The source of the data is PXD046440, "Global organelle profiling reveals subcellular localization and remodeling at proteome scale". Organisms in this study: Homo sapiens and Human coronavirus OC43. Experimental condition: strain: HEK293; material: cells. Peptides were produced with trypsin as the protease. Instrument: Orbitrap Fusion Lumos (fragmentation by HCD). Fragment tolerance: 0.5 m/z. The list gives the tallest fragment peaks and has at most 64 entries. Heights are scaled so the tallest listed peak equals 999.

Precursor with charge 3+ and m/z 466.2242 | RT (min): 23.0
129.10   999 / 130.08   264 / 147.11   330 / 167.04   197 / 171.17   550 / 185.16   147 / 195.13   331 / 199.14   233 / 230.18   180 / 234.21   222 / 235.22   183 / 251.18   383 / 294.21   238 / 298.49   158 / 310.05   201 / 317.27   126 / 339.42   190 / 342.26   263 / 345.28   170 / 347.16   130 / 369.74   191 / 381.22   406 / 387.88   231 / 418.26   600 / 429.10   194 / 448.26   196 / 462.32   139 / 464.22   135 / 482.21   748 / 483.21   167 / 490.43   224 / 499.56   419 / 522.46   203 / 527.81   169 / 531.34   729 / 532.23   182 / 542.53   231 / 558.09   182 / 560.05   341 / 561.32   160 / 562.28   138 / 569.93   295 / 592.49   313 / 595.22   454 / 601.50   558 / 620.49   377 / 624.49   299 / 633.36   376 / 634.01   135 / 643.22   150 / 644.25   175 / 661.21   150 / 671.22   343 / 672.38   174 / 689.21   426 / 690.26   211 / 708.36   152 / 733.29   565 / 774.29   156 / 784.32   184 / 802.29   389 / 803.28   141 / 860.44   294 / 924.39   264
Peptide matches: {"MFGHSEIITSM[Oxidation]K": "very high, 99%"}
Modified residues: oxidation on M11; Calculated mass: 1395.6527 Da; Intensity explained: 39%; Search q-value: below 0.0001; Source protein: WD repeat-containing protein 62 (WDR62, O43379); Measured neutral mass: 1395.651 Da; Order not shown by the fragments: F2-G3, S5-E6
Explained peaks: 129.10 (y1-H2O+) | 482.21 (y4+) | 531.34 (y9++) | 595.22 (y5+) | 689.21 (b6+) | 381.22 (y3+) | 802.29 (b7+) | 251.18 (a2+) | 633.36 (y11++) | 560.05 (y10++ or b5+) | 147.11 (y1+) | 924.39 (y8+) | 294.21 (y2+) | 690.26 (b6+ iso1) | 784.32 (b7-H2O+) | 345.28 (b6++) | 483.21 (y4+ iso1) | 708.36 (y6+) | 803.28 (b7+ iso1)